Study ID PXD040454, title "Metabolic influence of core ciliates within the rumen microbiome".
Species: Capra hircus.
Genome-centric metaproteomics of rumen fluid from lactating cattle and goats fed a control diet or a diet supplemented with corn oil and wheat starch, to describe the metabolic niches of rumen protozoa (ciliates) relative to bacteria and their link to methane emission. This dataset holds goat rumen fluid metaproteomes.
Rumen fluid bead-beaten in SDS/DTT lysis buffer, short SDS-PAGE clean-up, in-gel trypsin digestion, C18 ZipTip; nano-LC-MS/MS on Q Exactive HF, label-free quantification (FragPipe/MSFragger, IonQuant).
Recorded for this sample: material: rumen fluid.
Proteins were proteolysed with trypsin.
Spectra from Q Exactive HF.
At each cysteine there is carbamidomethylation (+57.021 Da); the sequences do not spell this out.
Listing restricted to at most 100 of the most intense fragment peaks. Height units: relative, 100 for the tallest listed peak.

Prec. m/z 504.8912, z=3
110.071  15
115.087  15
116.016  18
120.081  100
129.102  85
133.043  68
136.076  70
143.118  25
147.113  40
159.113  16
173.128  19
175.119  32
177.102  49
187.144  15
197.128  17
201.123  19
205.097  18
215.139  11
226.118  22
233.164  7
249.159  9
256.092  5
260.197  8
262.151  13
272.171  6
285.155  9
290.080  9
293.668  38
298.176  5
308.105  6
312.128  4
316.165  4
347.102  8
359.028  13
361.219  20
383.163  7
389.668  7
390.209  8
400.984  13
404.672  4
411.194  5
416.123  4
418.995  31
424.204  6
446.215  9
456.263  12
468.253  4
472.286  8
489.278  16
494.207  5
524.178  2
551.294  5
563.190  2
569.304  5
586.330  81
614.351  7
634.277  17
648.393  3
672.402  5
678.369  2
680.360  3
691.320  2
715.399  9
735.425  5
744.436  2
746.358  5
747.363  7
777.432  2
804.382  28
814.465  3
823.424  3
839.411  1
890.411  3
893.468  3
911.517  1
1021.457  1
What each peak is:
120.081 → Imm-F
133.043 → Imm-C(cam)
159.113 → a2
175.119 → y1
262.151 → y2
285.155 → y5-NH3 2+
293.668 → y5 2+
316.165 → b3-H2O
347.102 → int. CEG
361.219 → y3
489.278 → y4
494.207 → b4
524.178 → int. SFCE
569.304 → y5-NH3
586.330 → y5
746.358 → y6
890.411 → y8
Best candidate: VSFCEGSCPQVSR
Confidence: 99%
Mods: only the fixed ones | Theoretical neutral mass: 1511.6497 Da | Error: +1.4 ppm | Cleavages seen: 8 of 12 | From protein: Mucin 5B, oligomeric mucus/gel-forming (A0A8C2PP52) | Residues: 3000-3012 | Observed mass: 1511.652 Da | Order not shown by the fragments: V1-C4, G6-S7